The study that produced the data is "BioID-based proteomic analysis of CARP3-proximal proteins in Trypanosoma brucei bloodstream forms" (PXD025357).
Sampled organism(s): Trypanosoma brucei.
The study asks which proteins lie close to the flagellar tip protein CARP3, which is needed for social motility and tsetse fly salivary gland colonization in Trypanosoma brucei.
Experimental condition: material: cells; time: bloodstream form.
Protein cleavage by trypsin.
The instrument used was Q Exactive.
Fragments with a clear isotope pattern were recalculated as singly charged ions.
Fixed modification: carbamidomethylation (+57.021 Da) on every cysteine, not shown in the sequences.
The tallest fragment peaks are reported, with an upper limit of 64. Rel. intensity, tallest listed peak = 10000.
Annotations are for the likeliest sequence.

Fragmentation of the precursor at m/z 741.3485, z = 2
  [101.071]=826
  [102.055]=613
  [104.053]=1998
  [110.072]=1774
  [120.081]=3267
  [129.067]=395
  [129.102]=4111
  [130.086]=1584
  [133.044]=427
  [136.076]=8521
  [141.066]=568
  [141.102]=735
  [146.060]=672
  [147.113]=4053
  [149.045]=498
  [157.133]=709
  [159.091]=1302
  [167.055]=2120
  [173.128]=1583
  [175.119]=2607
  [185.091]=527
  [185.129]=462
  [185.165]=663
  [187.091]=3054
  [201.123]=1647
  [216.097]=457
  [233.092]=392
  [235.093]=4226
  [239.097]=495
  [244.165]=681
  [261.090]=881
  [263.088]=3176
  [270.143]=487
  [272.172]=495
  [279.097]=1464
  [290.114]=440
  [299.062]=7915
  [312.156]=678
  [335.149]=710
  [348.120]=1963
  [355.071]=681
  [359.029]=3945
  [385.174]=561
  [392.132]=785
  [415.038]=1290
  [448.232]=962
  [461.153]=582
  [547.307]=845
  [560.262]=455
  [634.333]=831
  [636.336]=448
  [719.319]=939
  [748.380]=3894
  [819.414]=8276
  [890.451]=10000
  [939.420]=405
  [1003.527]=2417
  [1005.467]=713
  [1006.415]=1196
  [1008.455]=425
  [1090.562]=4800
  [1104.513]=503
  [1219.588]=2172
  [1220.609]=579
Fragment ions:
* 175.119 = y1
* 335.149 = y2
* 448.232 = y3
* 547.307 = y4
* 634.333 = y5
* 748.380 = y6
* 819.414 = y7
* 890.451 = y8
* 1003.527 = y9
* 1090.562 = y10
* 263.088 = b2
* 392.132 = b3
* 461.153 = b4-H2O
* 235.093 = a2
* 157.133 = internal-LA-CO
* 173.128 = internal-SL-CO
* 185.129 = internal-LA
* 201.123 = internal-SL
* 261.090 = internal-ME
* 348.120 = internal-MES
* 102.055 = immonium E
* 104.053 = immonium M
* 133.044 = immonium C(cam)
What it could be:
  MMESLAANSVICR | 0.99
Formula: C59H104N18O20S3
Mass error: -0.8 ppm
Explained intensity: 47%
Bonds covered: 11 of 12
Species: Trypanosoma brucei
Precursor neutral mass: 1480.682 Da
Order not fixed by the main ion series: none